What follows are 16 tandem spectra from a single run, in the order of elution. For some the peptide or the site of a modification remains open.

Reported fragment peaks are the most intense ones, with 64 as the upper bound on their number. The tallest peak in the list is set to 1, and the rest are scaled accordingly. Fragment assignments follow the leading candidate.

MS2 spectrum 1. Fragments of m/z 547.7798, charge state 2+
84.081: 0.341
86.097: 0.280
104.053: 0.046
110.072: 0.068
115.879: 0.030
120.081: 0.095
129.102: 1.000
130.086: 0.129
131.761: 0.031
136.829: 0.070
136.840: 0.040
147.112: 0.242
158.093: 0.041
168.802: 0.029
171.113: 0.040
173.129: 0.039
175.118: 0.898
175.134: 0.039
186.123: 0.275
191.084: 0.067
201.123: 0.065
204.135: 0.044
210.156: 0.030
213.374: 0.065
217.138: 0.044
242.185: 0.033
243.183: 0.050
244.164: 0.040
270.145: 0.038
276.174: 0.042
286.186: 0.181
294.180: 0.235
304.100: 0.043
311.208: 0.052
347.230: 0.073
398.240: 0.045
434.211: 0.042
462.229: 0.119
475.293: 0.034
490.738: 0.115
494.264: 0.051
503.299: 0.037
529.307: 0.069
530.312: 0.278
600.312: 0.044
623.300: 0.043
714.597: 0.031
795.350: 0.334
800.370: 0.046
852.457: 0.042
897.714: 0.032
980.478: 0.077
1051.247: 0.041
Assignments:
ion	m/z
Imm-K-NH3	84.081
Imm-L/I	86.097
Imm-F	120.081
y1-H2O	129.102
y1-NH3	130.086
y1	147.112
b2	171.113
y2	294.180
y8++	462.229
y9++	490.738
y4	494.264
y5	623.300
y7	795.350
b8	800.370
y9	980.478
Assignment: LGKGDEAEFK via the M+1 peak
How sure: 99%

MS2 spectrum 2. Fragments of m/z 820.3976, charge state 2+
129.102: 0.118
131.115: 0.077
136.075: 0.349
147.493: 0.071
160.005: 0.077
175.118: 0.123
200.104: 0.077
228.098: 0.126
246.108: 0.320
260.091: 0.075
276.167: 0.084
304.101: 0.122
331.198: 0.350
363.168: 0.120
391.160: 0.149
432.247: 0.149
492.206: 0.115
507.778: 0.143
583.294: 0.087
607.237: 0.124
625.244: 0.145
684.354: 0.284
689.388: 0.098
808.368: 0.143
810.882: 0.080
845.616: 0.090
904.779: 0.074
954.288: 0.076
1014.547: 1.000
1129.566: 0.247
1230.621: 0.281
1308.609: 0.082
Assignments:
ion	m/z
y1-H2O	129.102
Imm-Y	136.075
b3-H2O	228.098
b3	246.108
y3	331.198
b4-H2O	391.160
y4	432.247
b5-H2O	492.206
y9++	507.778
b6-H2O	607.237
b6	625.244
int. PIDEKT	684.354
y6	689.388
parent-H2O++	810.882
y9	1014.547
y10	1129.566
y11	1230.621
b12	1308.609
Assignment: SGTYTDPIDEKTPSK via the M+1 peak
How sure: 99%

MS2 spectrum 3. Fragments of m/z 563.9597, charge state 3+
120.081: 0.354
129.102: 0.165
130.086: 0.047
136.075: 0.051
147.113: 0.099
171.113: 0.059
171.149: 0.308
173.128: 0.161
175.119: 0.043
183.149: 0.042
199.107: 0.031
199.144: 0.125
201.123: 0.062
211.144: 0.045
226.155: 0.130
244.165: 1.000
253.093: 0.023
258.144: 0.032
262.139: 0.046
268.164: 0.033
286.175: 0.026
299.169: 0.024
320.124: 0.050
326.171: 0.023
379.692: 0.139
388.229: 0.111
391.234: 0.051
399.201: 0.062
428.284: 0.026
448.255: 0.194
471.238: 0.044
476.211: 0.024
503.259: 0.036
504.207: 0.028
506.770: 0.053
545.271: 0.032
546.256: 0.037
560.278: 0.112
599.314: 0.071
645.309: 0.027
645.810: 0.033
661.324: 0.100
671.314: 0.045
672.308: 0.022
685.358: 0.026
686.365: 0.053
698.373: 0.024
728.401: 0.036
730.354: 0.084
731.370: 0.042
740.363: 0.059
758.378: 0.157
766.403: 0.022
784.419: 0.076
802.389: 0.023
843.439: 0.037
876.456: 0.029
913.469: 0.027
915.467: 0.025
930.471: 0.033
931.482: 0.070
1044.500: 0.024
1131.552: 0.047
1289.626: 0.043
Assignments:
ion	m/z
y1-H2O	129.102
y1-NH3	130.086
y1	147.113
a2	171.149
b2	199.144
int. SLG	258.144
y2	262.139
b3-H2O	268.164
b3	286.175
y3	399.201
y5	599.314
y12++	645.309
y12++ isotope	645.810
y6	730.354
y7	843.439
y8	930.471
y8 isotope	931.482
y10	1131.552
Assignment: VVSLGTSNSLMSLHDK via the M+2 peak
How sure: 99%

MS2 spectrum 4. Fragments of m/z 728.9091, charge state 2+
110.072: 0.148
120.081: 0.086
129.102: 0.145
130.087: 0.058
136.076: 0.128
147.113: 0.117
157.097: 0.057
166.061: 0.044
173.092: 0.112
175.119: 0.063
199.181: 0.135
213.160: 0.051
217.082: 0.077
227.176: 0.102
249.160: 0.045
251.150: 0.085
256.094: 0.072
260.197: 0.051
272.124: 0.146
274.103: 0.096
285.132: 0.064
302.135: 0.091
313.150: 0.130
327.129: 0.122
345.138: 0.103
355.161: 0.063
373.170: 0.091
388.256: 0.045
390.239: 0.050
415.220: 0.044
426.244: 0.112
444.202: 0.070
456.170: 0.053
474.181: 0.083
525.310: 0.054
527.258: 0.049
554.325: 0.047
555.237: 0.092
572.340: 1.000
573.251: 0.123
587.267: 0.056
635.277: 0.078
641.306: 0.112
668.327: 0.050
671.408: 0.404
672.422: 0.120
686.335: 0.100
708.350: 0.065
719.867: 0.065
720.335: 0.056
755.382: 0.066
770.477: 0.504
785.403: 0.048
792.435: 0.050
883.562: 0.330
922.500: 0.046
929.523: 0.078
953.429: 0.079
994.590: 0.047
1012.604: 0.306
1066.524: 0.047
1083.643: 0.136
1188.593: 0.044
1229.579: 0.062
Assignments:
ion	m/z
a2	129.102
y1-NH3	130.087
y1	147.113
b2	157.097
int. TA	173.092
int. IV	213.160
int. DT	217.082
int. GDT-H2O	256.094
y2	260.197
b3	272.124
int. GDT	274.103
int. TAE	302.135
int. PSGA	313.150
int. GDTA	345.138
b4-H2O	355.161
b4	373.170
y4	388.256
int. TAEI	415.220
y6-H2O	554.325
b6-H2O	555.237
y6	572.340
b6	573.251
b7-H2O	668.327
y7	671.408
b7	686.335
y8	770.477
b8	785.403
y9	883.562
y10-H2O	994.590
y10	1012.604
y11	1083.643
Assignment: VGDTAEIVVPSGAIK via the M+1 peak
How sure: 99%

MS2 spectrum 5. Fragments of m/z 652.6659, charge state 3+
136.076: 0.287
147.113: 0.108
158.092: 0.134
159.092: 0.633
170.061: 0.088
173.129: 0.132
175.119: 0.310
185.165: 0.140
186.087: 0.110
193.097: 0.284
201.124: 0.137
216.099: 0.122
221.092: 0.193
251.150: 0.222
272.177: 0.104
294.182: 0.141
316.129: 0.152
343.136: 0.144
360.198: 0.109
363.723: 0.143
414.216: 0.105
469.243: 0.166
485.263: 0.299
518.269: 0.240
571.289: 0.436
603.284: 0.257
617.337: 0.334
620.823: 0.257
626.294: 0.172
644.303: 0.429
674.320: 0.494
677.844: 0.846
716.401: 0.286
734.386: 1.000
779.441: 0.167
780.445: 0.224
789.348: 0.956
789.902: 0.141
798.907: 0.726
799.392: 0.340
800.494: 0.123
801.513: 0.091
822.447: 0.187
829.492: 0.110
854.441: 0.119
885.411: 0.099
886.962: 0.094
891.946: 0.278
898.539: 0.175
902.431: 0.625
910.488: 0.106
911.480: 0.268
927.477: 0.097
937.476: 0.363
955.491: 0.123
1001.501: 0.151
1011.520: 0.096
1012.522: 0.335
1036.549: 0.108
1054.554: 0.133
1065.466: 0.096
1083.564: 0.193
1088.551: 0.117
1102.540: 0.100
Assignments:
ion	m/z
Imm-Y	136.076
y1-NH3	158.092
int. TV-CO	173.129
y1	175.119
int. AN	186.087
int. TV	201.124
b2	251.150
y3	360.198
b3	414.216
b8-H2O++	469.243
y5	603.284
b5-H2O	626.294
b5	644.303
y6	674.320
y7	789.348
b7	854.441
y8-NH3	885.411
y8	902.431
b8-H2O	937.476
b8	955.491
y9	1001.501
b9-H2O	1036.549
b9	1054.554
y10	1102.540
Assignment: LHYTQ[Deamidated]PLTVIDANENAR
How sure: 98%

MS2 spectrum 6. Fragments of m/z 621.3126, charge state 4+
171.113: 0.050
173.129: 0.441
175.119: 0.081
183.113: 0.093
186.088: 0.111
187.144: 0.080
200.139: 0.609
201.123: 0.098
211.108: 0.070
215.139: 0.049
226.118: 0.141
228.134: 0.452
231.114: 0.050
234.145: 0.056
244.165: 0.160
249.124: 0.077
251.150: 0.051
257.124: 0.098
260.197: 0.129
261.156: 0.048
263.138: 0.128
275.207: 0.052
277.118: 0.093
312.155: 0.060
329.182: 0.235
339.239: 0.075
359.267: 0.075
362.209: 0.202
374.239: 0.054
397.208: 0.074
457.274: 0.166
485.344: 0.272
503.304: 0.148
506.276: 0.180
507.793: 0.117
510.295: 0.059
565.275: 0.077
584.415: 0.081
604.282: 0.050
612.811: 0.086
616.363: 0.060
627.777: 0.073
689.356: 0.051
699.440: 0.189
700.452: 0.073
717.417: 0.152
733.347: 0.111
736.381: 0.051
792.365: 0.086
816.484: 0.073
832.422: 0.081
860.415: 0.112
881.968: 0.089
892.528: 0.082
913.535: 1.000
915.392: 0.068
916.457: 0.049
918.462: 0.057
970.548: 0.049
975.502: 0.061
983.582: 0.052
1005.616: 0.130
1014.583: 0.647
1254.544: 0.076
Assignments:
ion	m/z
b3	257.124
y2	275.207
y4	485.344
y5	584.415
y6	699.440
y15++	881.968
y9	983.582
Assignment: AGQFEGEPEKDFYGNIDVPLKK via the M+1 peak
How sure: 90%

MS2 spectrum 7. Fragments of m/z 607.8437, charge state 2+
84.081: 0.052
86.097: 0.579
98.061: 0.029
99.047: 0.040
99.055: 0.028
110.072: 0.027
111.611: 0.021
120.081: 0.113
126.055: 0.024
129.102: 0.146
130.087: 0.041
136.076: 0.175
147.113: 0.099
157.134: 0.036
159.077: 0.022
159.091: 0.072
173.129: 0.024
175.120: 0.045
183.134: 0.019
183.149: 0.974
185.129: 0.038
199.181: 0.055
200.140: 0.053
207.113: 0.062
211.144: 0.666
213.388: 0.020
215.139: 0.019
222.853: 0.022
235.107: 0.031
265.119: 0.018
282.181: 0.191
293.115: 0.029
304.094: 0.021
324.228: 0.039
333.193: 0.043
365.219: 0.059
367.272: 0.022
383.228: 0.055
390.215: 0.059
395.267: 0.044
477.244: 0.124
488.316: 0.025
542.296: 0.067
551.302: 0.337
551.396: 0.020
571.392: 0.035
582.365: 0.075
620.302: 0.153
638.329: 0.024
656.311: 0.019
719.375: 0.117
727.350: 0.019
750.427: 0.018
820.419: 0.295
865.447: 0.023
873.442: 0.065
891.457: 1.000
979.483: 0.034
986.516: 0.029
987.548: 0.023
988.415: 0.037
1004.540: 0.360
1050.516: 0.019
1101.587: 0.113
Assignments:
ion	m/z
Imm-K-NH3	84.081
Imm-L/I	86.097
y1-H2O	129.102
y1-NH3	130.087
y1	147.113
int. IA-CO	157.134
Imm-W	159.091
a2	183.149
int. IA	185.129
b2	211.144
int. PIA	282.181
b3	324.228
y2	333.193
a4	367.272
int. PIAT	383.228
y3	390.215
b4	395.267
y4	477.244
y10-H2O++	542.296
y10++	551.302
y5	620.302
y6	719.375
y7	820.419
y8-H2O	873.442
y8	891.457
y9	1004.540
y10	1101.587
Assignment: IPIATVE[Methyl]SGWK
How sure: 90%

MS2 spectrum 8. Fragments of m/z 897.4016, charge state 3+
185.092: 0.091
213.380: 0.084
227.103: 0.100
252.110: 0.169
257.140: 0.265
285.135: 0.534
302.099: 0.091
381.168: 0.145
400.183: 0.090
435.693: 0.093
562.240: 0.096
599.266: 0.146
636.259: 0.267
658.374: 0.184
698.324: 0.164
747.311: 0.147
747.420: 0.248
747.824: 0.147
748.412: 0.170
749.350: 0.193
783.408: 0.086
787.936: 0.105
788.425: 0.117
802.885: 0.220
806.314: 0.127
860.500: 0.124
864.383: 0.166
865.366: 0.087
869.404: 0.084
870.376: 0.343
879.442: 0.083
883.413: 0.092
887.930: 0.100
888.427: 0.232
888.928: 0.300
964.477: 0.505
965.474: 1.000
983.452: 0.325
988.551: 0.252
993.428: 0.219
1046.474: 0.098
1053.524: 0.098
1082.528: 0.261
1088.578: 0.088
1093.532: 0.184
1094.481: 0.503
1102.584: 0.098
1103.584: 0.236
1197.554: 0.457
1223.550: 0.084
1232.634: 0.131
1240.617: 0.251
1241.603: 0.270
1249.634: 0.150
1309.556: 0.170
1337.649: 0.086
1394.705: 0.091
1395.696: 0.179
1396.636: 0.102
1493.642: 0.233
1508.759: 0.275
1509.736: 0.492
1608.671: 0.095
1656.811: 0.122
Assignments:
ion	m/z
int. DDA	302.099
int. QVGD	400.183
b8++	435.693
b5	599.266
y6	636.259
b6	698.324
y14++	747.311
y7	749.350
y8	864.383
b8	870.376
b9	983.452
y9	993.428
y20++	1046.474
b10	1082.528
y10	1094.481
b11	1197.554
y12	1309.556
y14	1493.642
y15	1608.671
Assignment: FGHQ[Deamidated]QVGDIVDPSSQTEDLGDDAMK
How sure: 50%
Also possible: FGHQQ[Deamidated]VGDIVDPSSQTEDLGDDAMK (confidence 45%)
The fragments leave the site open.

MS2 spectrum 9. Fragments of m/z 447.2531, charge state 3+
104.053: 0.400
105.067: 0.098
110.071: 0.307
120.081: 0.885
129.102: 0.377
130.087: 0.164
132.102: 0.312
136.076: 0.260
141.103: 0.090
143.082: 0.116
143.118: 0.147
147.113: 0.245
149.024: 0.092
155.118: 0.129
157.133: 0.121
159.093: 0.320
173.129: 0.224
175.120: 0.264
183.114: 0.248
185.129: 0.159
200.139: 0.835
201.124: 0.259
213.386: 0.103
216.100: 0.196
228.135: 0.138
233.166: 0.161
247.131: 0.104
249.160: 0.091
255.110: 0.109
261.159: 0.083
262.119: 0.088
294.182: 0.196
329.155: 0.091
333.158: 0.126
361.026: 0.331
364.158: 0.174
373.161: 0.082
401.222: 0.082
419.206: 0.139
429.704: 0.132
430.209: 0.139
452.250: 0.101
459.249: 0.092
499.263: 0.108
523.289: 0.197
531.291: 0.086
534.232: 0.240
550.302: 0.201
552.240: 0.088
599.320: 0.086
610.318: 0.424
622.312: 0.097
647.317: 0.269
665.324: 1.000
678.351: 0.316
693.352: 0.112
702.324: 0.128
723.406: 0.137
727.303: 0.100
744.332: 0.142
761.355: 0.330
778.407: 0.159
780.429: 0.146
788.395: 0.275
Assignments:
ion	m/z
Imm-F	120.081
y1-H2O	129.102
y1-NH3	130.087
y1	147.113
a2	157.133
y3++	183.114
b2	185.129
y2	294.182
int. AFN	333.158
y5	523.289
b6-NH3	599.320
y6	610.318
y7	723.406
y8	780.429
Assignment: IAFNLGLSGTAFK via the M+1 peak
How sure: 98%

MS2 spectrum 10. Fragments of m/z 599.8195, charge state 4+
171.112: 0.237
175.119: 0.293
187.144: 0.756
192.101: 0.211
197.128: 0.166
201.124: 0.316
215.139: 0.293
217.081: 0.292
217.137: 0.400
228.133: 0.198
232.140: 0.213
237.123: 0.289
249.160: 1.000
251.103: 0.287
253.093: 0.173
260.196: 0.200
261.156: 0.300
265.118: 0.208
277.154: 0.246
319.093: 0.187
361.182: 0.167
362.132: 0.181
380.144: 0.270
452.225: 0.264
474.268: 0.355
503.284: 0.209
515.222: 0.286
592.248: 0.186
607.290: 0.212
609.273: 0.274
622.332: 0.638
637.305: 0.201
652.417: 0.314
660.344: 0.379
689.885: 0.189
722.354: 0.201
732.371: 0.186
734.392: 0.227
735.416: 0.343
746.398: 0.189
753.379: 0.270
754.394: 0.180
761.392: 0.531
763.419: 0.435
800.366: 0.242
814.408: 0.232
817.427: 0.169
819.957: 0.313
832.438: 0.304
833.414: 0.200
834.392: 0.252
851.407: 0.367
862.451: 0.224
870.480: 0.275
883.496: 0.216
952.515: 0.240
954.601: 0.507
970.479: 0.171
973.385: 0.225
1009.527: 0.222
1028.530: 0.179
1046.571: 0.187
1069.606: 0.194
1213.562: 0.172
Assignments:
ion	m/z
a2	249.160
y2	261.156
b2	277.154
int. YTD-H2O	362.132
int. YTD	380.144
y4	503.284
y12++	689.885
y19+++	761.392
y13++	763.419
y14++	819.957
y15++	870.480
y8	954.601
y17++	1009.527
y9	1069.606
Assignment: IYTDYTLFTAHDPILKELNK via the M+1 peak
How sure: 99%

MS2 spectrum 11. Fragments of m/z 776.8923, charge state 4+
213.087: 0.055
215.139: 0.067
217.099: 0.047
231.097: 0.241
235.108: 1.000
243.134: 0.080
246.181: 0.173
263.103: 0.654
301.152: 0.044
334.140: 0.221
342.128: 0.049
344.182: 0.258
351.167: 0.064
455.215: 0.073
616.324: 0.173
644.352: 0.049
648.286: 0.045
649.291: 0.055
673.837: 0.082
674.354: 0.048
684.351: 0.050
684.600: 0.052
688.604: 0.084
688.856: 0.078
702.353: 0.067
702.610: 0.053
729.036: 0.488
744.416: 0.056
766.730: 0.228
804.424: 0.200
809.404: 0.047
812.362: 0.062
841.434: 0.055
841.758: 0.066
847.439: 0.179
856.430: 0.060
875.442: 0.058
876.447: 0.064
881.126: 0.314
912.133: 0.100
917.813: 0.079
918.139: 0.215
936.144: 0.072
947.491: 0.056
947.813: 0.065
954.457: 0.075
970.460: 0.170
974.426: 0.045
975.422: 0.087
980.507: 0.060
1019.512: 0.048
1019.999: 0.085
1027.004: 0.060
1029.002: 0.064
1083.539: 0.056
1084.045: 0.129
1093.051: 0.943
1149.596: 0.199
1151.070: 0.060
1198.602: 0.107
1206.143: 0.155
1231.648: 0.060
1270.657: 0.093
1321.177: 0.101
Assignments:
ion	m/z
int. TE-H2O	213.087
int. EL-CO	215.139
int. TE	231.097
a2	235.108
int. EL	243.134
y2	246.181
b2	263.103
int. AQT	301.152
b3	334.140
int. TEL	344.182
y10++	616.324
y11++	673.837
y18+++	729.036
y19+++	766.730
y20+++	804.424
y13++	809.404
y21+++	847.439
y7	876.447
y22+++	881.126
y24+++	947.491
b18-H2O++	1027.004
y18-H2O++	1084.045
y18++	1093.051
y19++	1149.596
y20++	1206.143
y10	1231.648
y21++	1270.657
y22++	1321.177
Assignment: DFAQTELLPEVIERDDAQRFPEQEVK via the M+2 peak
How sure: 90%

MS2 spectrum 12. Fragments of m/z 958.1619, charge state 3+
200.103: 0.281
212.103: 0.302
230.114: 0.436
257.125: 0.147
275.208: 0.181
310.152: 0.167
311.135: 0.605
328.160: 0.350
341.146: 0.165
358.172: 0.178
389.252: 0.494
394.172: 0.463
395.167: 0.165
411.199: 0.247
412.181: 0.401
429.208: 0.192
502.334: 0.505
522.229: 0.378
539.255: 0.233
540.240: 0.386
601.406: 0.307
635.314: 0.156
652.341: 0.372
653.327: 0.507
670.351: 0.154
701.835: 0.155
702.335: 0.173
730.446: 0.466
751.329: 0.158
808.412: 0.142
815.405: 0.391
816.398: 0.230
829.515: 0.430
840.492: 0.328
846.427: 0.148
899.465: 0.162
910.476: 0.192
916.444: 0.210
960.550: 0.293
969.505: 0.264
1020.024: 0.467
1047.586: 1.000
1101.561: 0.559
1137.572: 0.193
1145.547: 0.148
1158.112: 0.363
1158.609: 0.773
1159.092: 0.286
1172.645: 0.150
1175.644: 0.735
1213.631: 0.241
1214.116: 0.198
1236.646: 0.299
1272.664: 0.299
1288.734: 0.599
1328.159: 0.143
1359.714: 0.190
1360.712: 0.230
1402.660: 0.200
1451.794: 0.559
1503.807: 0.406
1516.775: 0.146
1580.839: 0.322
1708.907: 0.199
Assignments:
ion	m/z
b2	200.103
int. QT-H2O	212.103
int. QT	230.114
int. QQ	257.125
y2	275.208
b3-H2O	310.152
b3-NH3	311.135
b3	328.160
int. QTQ	358.172
y3	389.252
b4-H2O	411.199
b4-NH3	412.181
b4	429.208
y4	502.334
b5-H2O	539.255
b5-NH3	540.240
y5	601.406
b6-H2O	652.341
b6-NH3	653.327
b6	670.351
y6	730.446
b7-H2O	815.405
b7-NH3	816.398
y7	829.515
y14-NH3++	846.427
y15-NH3++	910.476
b8-H2O	916.444
y8	960.550
y16++	969.505
y17++	1020.024
y9	1047.586
y18++	1101.561
b10-H2O	1145.547
y19++	1158.112
y10-NH3	1158.609
y10	1175.644
y20-NH3++	1213.631
y21++	1272.664
y11	1288.734
y22-NH3++	1328.159
b12-H2O	1402.660
y12	1451.794
y13	1580.839
y14	1708.907
Assignment: QAQTQLYTTQQEYLQSMVEVINKK via the M+1 peak
How sure: 99%

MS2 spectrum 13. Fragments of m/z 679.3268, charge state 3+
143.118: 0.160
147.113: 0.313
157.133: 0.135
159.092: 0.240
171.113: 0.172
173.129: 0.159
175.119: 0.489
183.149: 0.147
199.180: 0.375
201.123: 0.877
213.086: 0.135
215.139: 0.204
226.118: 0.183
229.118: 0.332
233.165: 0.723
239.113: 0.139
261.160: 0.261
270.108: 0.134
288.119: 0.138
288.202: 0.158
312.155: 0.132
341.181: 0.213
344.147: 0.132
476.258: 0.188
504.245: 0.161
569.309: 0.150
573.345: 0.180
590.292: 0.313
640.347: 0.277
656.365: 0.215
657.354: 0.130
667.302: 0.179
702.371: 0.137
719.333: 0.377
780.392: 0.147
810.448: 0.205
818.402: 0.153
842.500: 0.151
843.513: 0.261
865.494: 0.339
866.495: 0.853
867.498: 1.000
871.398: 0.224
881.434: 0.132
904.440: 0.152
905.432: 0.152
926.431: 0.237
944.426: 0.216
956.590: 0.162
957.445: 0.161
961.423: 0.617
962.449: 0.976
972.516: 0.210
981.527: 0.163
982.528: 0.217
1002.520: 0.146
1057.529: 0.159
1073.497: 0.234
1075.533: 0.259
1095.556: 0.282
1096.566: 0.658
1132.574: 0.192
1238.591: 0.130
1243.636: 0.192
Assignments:
ion	m/z
y1	147.113
Imm-W	159.092
a2	201.123
b2	229.118
int. PDK	341.181
b3	344.147
int. PDKY	504.245
y4	590.292
y5	719.333
y6	818.402
y15++	904.440
y7	905.432
b8	961.423
y8	962.449
y9-H2O	1057.529
y9	1075.533
y10	1238.591
Assignment: DLDNPDKYIGSVENWE[Methyl]K
How sure: 85%

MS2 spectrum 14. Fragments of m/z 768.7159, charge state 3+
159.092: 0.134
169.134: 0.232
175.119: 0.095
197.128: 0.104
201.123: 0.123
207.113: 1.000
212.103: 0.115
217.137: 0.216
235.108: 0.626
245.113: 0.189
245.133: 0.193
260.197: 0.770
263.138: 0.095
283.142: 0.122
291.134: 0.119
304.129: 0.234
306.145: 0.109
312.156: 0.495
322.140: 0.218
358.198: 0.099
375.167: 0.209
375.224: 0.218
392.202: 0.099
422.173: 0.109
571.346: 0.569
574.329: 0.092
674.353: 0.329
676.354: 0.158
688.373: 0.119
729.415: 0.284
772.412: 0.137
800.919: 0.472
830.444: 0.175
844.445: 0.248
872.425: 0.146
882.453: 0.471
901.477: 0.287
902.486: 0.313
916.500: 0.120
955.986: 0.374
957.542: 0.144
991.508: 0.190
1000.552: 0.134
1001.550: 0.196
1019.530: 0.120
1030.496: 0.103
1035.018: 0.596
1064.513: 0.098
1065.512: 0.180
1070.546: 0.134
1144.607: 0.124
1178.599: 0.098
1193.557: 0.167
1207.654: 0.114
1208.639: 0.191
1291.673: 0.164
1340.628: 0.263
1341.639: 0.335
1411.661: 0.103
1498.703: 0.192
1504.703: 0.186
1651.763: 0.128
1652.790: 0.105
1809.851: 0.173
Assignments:
ion	m/z
int. PV-CO	169.134
int. PV	197.128
a2	207.113
b2	235.108
y2	260.197
b3-H2O	304.129
int. SAF	306.145
int. PVD	312.156
b3	322.140
y3-NH3	358.198
b4-H2O	375.167
y3	375.224
y5	571.346
y7	729.415
y14++	772.412
y15++	800.919
y8	844.445
y16++	882.453
y17++	955.986
y18++	991.508
y19++	1035.018
y20++	1070.546
Assignment: YASAFYGPFRDALDSAPVDIK via the M+1 peak
How sure: 99%

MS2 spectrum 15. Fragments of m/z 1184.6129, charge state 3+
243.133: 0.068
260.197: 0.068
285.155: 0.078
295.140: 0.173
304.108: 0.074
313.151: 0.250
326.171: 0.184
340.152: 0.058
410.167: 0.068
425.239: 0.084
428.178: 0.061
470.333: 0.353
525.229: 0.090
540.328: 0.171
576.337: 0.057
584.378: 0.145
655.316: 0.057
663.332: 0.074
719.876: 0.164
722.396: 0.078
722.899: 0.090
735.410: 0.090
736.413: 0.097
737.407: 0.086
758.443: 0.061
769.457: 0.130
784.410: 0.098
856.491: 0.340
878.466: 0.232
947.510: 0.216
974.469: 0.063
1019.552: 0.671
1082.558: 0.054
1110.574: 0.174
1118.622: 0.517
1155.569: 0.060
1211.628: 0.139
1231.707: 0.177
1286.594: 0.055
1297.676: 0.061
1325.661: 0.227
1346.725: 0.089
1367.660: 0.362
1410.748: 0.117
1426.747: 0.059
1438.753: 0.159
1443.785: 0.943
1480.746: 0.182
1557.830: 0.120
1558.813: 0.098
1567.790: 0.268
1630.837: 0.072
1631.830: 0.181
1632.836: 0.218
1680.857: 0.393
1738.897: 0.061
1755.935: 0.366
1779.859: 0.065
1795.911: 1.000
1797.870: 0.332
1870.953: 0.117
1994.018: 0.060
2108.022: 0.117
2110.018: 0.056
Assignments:
ion	m/z
int. IE	243.133
y2	260.197
int. PTN-H2O	295.140
int. PTN	313.151
int. LDP	326.171
int. PDIV	425.239
int. DPTN	428.178
y4	470.333
int. PTNPD	525.229
b5	540.328
y5	584.378
b11++	663.332
b12++	719.876
y13++	722.396
y13++ isotope	722.899
y7	769.457
b13++	784.410
y8	856.491
y16++	878.466
b8	947.510
y9	1019.552
b9	1110.574
y10	1118.622
b10	1211.628
y11	1231.707
a11	1297.676
b11	1325.661
y12	1346.725
a12	1410.748
y13-NH3	1426.747
b12	1438.753
y13	1443.785
y14	1557.830
b13	1567.790
y28-NH3++	1632.836
b14	1680.857
y16-NH3	1738.897
y16	1755.935
b15	1795.911
y17	1870.953
b17	1994.018
b18	2108.022
Assignment: GLVNRPFYYTNIELDPTNPDIVYSNANPLLK via the M+1 peak
How sure: 99%

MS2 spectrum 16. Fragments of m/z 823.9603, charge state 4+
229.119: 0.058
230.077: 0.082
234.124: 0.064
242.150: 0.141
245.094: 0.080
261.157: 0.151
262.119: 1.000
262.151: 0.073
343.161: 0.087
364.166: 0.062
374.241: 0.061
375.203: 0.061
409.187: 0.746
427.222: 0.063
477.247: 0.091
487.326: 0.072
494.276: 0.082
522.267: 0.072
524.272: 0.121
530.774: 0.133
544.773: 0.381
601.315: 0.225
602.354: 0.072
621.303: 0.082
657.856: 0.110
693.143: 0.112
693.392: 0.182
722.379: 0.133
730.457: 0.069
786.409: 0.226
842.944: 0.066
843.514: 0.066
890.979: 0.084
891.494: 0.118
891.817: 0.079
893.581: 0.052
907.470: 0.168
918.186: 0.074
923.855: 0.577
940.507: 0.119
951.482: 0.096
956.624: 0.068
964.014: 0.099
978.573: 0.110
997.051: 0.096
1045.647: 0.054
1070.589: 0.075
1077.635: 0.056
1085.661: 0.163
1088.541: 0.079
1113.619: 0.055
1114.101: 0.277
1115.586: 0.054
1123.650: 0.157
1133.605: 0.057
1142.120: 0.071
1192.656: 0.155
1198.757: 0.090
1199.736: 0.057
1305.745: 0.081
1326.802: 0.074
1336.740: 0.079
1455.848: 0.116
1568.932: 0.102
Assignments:
ion	m/z
int. DI	229.119
a2	234.124
int. QI	242.150
b2-NH3	245.094
y2	261.157
b2	262.119
y3	374.241
int. NFL	375.203
b3	409.187
int. PSIE	427.222
y4	487.326
a4	494.276
b4	522.267
int. PPSIE	524.272
b5-H2O	601.315
y5	602.354
y6	730.457
y24+++	891.494
y25+++	923.855
y8	956.624
y9	1085.661
y20++	1123.650
y10	1198.757
y11	1326.802
y24++	1336.740
y12	1455.848
y13	1568.932
Assignment: FNFLPPSIEPTATGHIIEQIEIIKDILNK via the M+2 peak
How sure: 99%

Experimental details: organism=Maribacter sp. MAR_2009_72. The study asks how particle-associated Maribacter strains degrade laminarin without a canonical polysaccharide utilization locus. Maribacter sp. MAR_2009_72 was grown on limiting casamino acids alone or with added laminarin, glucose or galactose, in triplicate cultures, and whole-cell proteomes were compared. Experimental condition: strain: MAR_2009_72 (DSM 29384); material: cells; medium: HaHa_100V with 0.3 g/L casamino acids; treatment: galactose; dose: 2 g/L; time: harvest at OD600 0.25. The digesting enzyme was trypsin. Tandem mass spectra were obtained on Q Exactive HF by means of HCD fragmentation.